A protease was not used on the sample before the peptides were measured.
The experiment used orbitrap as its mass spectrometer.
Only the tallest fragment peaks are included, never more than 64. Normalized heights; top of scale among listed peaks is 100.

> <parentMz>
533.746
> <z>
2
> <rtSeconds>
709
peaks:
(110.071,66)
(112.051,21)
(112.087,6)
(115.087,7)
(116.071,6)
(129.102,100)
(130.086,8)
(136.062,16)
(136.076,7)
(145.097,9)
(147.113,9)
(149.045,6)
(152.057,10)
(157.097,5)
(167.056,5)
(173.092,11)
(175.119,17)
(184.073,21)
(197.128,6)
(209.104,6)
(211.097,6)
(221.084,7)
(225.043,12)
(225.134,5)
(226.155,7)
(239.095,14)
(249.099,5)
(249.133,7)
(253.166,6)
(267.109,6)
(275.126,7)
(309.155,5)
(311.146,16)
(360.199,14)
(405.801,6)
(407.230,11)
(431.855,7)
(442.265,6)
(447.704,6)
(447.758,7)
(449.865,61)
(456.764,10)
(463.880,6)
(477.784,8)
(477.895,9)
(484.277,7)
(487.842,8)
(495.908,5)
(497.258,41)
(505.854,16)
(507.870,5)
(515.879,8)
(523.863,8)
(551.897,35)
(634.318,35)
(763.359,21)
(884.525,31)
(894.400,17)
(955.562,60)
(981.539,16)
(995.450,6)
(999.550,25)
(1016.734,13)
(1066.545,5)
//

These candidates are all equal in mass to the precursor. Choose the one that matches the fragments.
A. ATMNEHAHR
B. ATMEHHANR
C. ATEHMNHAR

ATMEHHANR (B). For the b and y ions, the match counts are 6 for A, 10 for B and 7 for C.

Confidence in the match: near certain, 99%
Fragment matches:
110.071	Imm-H
497.258	y4
634.318	y5
763.359	y6
175.119	y1
894.400	y7
360.199	y3
173.092	b2
145.097	a2
249.133	y4++
112.087	Imm-R-NH3
995.450	y8
447.704	y7++